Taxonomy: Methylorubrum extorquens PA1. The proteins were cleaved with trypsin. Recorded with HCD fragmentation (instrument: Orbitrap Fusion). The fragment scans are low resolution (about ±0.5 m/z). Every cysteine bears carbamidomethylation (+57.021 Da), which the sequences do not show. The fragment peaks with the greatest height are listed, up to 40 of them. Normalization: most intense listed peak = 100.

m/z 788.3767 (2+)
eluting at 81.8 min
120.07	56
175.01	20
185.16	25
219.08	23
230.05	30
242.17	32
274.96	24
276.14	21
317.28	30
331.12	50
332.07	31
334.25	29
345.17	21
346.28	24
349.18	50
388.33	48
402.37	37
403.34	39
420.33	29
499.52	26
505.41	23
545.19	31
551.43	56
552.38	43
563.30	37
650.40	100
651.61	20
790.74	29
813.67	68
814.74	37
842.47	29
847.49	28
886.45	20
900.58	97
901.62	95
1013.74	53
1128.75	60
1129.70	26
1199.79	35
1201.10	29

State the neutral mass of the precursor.
From (m/z − 1.00728) × 2 we get 1574.739 Da.

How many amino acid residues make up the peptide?
The peptide is 15 residues long.

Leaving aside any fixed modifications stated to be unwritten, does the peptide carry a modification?
No.

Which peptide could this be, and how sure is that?
GDGFADLSYVYAAAR
Confidence: 99%

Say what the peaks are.
- 650.40: y6
- 900.58: y8
- 813.67: y7
- 1128.75: y10
- 120.07: Imm-F
- 551.43: y5
- 1013.74: y9
- 388.33: y4
- 563.30: b6
- 814.74: y7 M+1
- 1199.79: y11
- 545.19: b6-H2O
- 317.28: y3
- 230.05: b3
- 420.33: a5
- 1129.70: y10 M+1
- 175.01: y1